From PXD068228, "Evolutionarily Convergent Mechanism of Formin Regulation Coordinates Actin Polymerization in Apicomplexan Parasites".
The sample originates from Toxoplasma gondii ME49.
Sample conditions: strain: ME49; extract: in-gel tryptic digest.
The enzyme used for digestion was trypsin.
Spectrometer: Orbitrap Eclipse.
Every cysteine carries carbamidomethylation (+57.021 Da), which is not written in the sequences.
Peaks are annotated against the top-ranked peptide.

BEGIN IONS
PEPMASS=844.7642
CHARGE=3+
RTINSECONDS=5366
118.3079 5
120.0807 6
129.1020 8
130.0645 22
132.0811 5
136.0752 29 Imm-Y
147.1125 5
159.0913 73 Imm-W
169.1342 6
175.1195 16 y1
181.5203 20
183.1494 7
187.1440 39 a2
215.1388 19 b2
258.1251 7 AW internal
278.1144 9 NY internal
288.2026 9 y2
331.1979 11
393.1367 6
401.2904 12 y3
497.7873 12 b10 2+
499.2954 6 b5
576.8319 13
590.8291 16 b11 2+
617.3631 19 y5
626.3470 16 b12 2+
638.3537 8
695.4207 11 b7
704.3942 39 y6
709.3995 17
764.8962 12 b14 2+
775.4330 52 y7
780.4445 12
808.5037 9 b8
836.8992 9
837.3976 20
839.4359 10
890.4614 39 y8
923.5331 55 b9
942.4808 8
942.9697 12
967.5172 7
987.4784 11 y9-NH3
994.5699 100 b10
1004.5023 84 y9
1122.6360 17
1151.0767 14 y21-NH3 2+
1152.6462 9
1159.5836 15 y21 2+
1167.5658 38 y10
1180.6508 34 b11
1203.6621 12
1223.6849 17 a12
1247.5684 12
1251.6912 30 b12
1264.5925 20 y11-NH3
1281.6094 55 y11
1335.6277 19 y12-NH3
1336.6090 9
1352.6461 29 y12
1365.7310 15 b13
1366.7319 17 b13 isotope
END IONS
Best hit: TLAGRPVLDAWANYNDASSELLR
Match confidence: 0.99
Also possible: none found
Molecular formula: C111H174N32O36 | Calculated monoisotopic mass: 2531.2769 Da | Precursor error: -2.4 ppm | Matched intensity: 78% | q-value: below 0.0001 | Protein: Protein SEY1 homolog (TGME49_314970, S8G2I6) | Protein positions: 422-444 | Taxon: Toxoplasma gondii | Stretches of unproven order: T1-L2, A3-R5, P6-V7, S19-E20